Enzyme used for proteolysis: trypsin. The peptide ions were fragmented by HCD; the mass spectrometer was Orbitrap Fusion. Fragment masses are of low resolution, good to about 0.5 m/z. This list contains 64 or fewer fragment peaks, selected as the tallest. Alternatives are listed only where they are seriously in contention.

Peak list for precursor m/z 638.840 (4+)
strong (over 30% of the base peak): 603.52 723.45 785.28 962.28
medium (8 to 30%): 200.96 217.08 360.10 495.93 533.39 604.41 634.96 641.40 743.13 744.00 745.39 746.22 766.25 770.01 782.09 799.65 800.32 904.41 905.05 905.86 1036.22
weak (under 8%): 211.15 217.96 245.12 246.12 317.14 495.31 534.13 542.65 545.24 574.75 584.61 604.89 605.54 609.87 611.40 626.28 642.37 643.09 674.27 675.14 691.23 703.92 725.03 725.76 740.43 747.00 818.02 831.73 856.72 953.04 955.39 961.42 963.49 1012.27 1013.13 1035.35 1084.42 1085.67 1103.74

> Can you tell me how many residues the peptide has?
Peptide length = 23 residues.

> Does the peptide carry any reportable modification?
No, none to report.

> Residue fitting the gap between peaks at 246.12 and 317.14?
The separation is 71.02, consistent with alanine (A) at residue mass 71.04.

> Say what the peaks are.
- b2, 200.96
- y2, 246.12
- y3, 317.14
- y13^3+, 495.93
- y5, 533.39
- b11^2+ or y16^3+, 603.52
- y11^2+, 609.87
- y19^3+, 723.45
- y13^2+, 743.13
- b7, 745.39
- b21^3+, 770.01
- y14^2+, 799.65
- y16^2+, 904.41
- b9, 955.39
- y17^2+, 962.28

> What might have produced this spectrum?
TVGKPFDPLLHEAISREESEAVK 99%

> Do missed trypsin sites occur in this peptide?
Count: 1. Location: after R16.

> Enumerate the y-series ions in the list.
y2, y3, y5, y11, y13, y14, y16, y17 and y19.

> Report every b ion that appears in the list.
b2, b7, b9 and b21.